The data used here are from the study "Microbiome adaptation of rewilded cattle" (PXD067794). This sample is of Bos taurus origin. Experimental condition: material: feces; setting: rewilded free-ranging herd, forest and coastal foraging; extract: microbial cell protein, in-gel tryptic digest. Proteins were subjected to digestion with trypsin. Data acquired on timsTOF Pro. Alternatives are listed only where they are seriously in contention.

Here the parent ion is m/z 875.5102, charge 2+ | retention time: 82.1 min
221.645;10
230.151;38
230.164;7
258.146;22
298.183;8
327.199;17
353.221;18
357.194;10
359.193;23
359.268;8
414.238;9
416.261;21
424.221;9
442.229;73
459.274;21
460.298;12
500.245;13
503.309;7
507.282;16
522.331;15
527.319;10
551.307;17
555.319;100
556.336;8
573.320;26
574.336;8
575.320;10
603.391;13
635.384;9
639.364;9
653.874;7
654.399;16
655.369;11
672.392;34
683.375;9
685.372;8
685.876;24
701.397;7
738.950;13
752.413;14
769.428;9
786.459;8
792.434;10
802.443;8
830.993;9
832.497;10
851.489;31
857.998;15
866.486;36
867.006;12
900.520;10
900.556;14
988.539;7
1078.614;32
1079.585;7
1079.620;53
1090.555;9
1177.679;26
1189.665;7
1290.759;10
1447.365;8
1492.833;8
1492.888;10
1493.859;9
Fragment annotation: y(3) at 359.268 | y(4) at 522.331 | y(6) at 752.413 | y(7) at 851.489 | y(9) at 1078.614 | y(10) at 1177.679 | y(11) at 1290.759 | y(13) at 1492.888 | b(2) at 258.146 | b(3) at 359.193 | b(5) at 573.320 | b(6) at 672.392 | b(4)-H2O at 442.229 | b(5)-H2O at 555.319 | a(2) at 230.151 | precursor-H2O^2 at 866.486 | precursor-NH3^2 at 867.006
Interpretation: (+57.02)-TVTTLVNLVETYIVK
ID confidence: 40%
Could also be: none found